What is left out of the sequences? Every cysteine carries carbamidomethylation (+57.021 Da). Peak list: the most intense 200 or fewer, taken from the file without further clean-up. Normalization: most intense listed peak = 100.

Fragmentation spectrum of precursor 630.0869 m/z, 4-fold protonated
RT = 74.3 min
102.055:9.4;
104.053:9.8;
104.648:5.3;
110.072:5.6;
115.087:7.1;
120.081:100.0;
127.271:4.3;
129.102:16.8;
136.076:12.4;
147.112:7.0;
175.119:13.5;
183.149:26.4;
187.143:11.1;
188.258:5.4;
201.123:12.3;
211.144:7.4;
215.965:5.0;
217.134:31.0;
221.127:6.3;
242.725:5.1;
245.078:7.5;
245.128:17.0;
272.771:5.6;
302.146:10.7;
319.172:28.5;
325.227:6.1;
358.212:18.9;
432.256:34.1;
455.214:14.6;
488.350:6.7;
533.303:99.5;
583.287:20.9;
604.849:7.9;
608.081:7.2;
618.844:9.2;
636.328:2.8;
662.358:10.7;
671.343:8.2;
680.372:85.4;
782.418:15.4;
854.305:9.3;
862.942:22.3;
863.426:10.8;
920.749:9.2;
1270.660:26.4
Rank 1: PVRDDAKPFLMPIEDIFTISGR - strong
Modified residues: none; Explained intensity: 77%; Bonds covered: 9 of 21; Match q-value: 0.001; Peptide ends: one end was not made by the enzyme; Stretches of unproven order: P1-D5, A6-K7, P8-M11, P12-D15, S20-G21
Peaks accounted for: 175.119 y1, 319.172 y3, 432.256 y4, 533.303 y5, 680.372 y6, 583.287 b5, 782.418 b7, 1270.660 b11, 862.942 b15^2+, 302.146 y3-NH3, 183.149 PI-CO internal, 201.123 IS internal, 211.144 PI internal, 217.134 PF-CO internal, 245.078 ED internal, 245.128 PF internal, 358.212 PFL internal, 455.214 PIED internal, 102.055 Imm-E, 104.053 Imm-M, 120.081 Imm-F

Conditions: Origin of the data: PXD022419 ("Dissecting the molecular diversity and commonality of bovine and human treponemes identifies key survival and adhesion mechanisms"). Digest: trypsin. Analysis was carried out on Q Exactive.